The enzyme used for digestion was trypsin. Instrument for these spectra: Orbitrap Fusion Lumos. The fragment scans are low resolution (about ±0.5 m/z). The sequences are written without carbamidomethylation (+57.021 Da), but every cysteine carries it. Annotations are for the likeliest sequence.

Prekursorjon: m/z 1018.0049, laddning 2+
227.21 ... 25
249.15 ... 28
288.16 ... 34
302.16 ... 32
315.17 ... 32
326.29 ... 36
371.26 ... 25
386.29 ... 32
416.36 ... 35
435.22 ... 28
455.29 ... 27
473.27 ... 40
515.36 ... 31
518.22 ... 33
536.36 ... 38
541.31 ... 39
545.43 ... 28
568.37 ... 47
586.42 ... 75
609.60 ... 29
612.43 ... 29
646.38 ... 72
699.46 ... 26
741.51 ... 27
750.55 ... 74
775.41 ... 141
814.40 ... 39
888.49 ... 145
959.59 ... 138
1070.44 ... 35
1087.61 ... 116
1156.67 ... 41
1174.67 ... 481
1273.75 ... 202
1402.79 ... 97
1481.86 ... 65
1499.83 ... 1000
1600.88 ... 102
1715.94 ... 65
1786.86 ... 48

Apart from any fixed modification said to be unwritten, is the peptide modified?
No, none.

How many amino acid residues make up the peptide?
Residues: 18.

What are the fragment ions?
249.15 -> b(2) | 302.16 -> b(3)-H2O | 416.36 -> y(3) | 435.22 -> b(4) | 518.22 -> b(5)-H2O | 536.36 -> b(5) | 545.43 -> y(4) | 646.38 -> y(5) | 741.51 -> y(13)-H2O++ | 750.55 -> y(13)++ | 775.41 -> y(6) | 888.49 -> y(7) | 959.59 -> y(8) | 1087.61 -> y(9) | 1156.67 -> y(10)-H2O | 1174.67 -> y(10) | 1273.75 -> y(11) | 1402.79 -> y(12) | 1481.86 -> y(13)-H2O | 1499.83 -> y(13) | 1600.88 -> y(14) | 1786.86 -> y(16)

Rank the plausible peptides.
1. FTADTPEVSQAIETELQR, near certain

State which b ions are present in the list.
b2, b4 and b5.

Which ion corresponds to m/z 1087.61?
m/z 1087.61 is due to y(9), that is, the last 9 residues (QAIETELQR), charge 1+.

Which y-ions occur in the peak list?
y3, y4, y5, y6, y7, y8, y9, y10, y11, y12, y13, y14 and y16.

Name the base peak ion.
Ion y(13) is the peak at m/z 1499.83: the last 13 residues (PEVSQAIETELQR), charge 1+.